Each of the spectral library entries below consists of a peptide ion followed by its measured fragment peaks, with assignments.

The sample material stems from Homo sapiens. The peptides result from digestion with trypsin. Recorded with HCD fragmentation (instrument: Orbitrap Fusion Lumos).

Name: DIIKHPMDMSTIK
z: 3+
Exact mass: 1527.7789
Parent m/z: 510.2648
129.1023	32 y1-H2O
130.0863	14 y1-NH3
136.0758	6
141.1024	4
147.1129	19 y1
153.1024	6
154.0500	8
156.1022	5
171.0766	10
175.1191	9
176.0199	7
183.1124	4
189.0871	40
197.1287	5
201.1064	6
201.1236	85 a2
217.0822	22
217.1338	49
229.1186	12 b2
231.1243	39
233.9824	10
242.1867	11 y2-H2O
245.1287	28
260.1974	6 y2
271.1588	6
274.0186	4
275.9925	4
306.6957	7
332.1611	13
344.1279	8 int. PMD
361.2376	11
379.2465	8 int. IKH
393.2195	17
402.2257	88
414.8567	10
416.8513	9
417.1448	4
432.8664	4
434.8621	6
448.2789	5 y4
461.7220	15 y8++
472.2885	39
475.7429	7 b8++
515.3312	5
521.2465	8 y9-H2O++
530.2512	16 y9++
541.3107	5
559.3203	97
579.3182	8 y5
589.3457	32 b5-H2O
607.3554	5 b5
612.3838	25
645.2373	4
650.8436	5 y11++
651.3446	7 y11++ isotope
688.3782	4
694.3441	19 y6
706.3887	60
786.4190	4
803.4408	100
825.3852	17 y7
922.4365	48 y8
1041.4806	4 y9-H2O
1059.4928	6 y9
$$$$
Assignment confidence: highly likely

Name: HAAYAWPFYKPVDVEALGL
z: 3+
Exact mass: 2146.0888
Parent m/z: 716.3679
157.1333	28
159.0919	22 imm W
169.0970	18
169.1338	36
175.1190	22
178.3299	13
183.1495	15
185.1284	47
189.1234	29 y2
197.1281	19
202.0826	31
209.1032	34 b2
211.1442	19
213.0870	18
214.1189	21
217.1346	14
226.1189	45
245.0772	14
246.1573	21
262.1290	16 b3-H2O
280.1398	24 b3
295.1757	21
312.1557	39 int. PVD
323.1722	51
342.1302	27
405.1796	58
411.2216	18 int. PVDV
422.2426	24
443.2040	13 b4
477.2499	28
479.2126	16
486.2429	14 a5
514.2433	59 b5
540.2682	16 int. PVDVE
549.8008	34
588.7337	56
589.2368	60
603.2781	25
624.7527	13
672.3329	24
700.3248	100 b6
702.3509	32
739.3985	14
773.8741	19 b13++
774.3846	21
847.4438	15
867.2518	37
867.9830	18
895.5167	13
916.4725	15
925.4946	27 y16-H2O++
944.4498	23 b8
968.0591	13
980.3373	54
982.0279	13
1038.5496	20
1046.5522	25
1075.5457	25
1079.4159	26
1081.5671	16
1098.6041	17
1107.5134	33 b9
1146.5784	24
1176.4630	43
$$$$
Assignment confidence: almost certain

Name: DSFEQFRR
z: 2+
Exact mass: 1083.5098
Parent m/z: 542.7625
110.0714	4
112.0871	6 imm R-NH3
120.0810	30 imm F
129.1024	6
147.0766	3
149.0235	4
155.0819	5
169.1339	5
175.0717	12 a2
175.1193	27 y1
203.0667	7 b2
207.1132	12 int. SF-CO
223.1557	4
226.1191	5
235.1083	4 int. SF
249.1240	4 int. FE-CO
251.1511	4
277.1191	5 int. FE
295.1667	3 y4-NH3++
303.6780	18 y4++
304.1305	3
314.1946	4 y2-NH3
332.1251	12 b3-H2O
368.1995	4 y5++
429.7385	3
433.2215	5 y6-NH3++
441.7332	9 y6++
461.2637	12 y3-NH3
476.2456	4 y7-H2O++
476.7405	6 y7-NH3++
479.1787	4 b4
485.2501	100 y7++
512.2559	3
533.7597	12 parent-H2O++
534.2540	17 parent-NH3++
572.2978	5
586.2800	4
589.3228	23 y4-NH3
606.3506	3 y4
646.3807	3
673.8135	3
675.3588	5
700.3560	5
701.3451	4
718.3654	28 y5-NH3
735.3945	3 y5
748.6681	3
787.1054	3
795.3816	3
813.3924	3
815.7901	3
819.4495	3
825.1236	4
825.4551	6
825.7908	3
828.4620	3
839.4667	4
839.8010	4
849.4713	3
858.4661	4
865.4337	10 y6-NH3
882.4360	3
910.4080	9 b7
928.4184	13
$$$$
Assignment confidence: almost certain

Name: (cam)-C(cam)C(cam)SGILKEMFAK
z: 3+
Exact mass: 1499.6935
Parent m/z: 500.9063
129.1016	100 y1-H2O
130.0856	32 y1-NH3
133.0427	8 imm C(cam)
143.1174	8
145.0422	9
147.1122	39 y1
169.1332	8
175.1185	9
190.0639	29 a1
196.0711	11
200.1387	8 y2-H2O
215.1384	15
218.1494	33 y2
235.0857	24
242.1862	11 int. LK
248.0696	7 int. C(cam)S
251.1207	7
258.1447	19 int. KE
261.0898	10 int. EM
287.0802	13 int. C(cam)SG-H2O
288.0472	6
305.0902	14 int. C(cam)SG
315.0759	8
333.0698	8
345.2247	17
350.0959	9 a2
365.2185	29 y3
368.1390	18
368.6884	11 y6-NH3++
369.1245	17
371.2292	7 int. LKE
377.2014	18 y6++
378.0907	16 b2
386.1510	10
408.1583	11 int. EMF
414.1439	7
433.7446	19 y7++
448.2354	7
465.1234	7 b3
474.2679	23
477.1236	19
485.8983	14
496.2607	29 y4
503.2323	6 b8++
504.1339	20 b4-H2O
518.7974	24 y9++
522.1451	39 b4
536.2551	9 int. KEMF
562.2120	9
562.3139	36 y10++
579.3000	6
587.3532	62
590.2087	12
607.2228	7
607.2943	17 y5-H2O
625.3035	67 y5
633.8207	7 y11-NH3++
635.2300	22 b5
642.3298	23 y11++
720.3787	7
753.3994	63 y6
759.4108	6
866.4850	39 y7
1036.5880	8 y9
$$$$
Assignment confidence: highly likely